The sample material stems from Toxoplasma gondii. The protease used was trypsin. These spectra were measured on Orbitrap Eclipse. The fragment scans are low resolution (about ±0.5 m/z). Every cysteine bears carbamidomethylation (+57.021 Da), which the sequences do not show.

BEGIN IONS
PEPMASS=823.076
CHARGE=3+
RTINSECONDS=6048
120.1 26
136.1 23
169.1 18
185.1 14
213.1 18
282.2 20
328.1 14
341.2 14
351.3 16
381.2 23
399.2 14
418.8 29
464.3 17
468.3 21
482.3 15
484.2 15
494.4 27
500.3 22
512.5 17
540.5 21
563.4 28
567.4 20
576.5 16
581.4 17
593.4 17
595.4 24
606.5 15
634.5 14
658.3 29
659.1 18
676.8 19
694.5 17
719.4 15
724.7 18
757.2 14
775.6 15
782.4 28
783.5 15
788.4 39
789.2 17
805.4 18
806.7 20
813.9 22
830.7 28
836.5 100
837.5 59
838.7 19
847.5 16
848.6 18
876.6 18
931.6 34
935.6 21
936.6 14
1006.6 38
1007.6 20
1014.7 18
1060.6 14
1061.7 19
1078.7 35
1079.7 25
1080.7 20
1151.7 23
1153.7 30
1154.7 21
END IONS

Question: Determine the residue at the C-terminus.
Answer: The residue is arginine (R).

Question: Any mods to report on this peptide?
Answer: Yes, the peptide bears oxidation on M10.

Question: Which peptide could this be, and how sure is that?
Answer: APPDLTPLAM[Oxidation]QYFAVPYSQWR (confidence 99%)

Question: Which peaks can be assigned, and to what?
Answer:
836.5	y6+
418.8	y6++
935.6	y7+
1006.6	y8+
1153.7	y9+
169.1	b2+
381.2	b4+
494.4	b5+
595.4	b6+
876.6	b9+
512.5	b10++
1151.7	b11+
848.6	a9+
567.4	b11-H2O++ or a6+
576.5	y4+ or b11++
120.1	imm. F
136.1	imm. Y
837.5	y6+ isotope
936.6	y7+ isotope
1007.6	y8+ isotope
1154.7	y9+ isotope

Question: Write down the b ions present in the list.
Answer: b2, b4, b5, b6, b9, b10 and b11.

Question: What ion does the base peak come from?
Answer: m/z 836.5 is identified as y6+, representing the last 6 residues (PYSQWR), charge 1+.

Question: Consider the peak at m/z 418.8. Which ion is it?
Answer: What appears at m/z 418.8 is y6++, namely the last 6 residues (PYSQWR), charge 2+.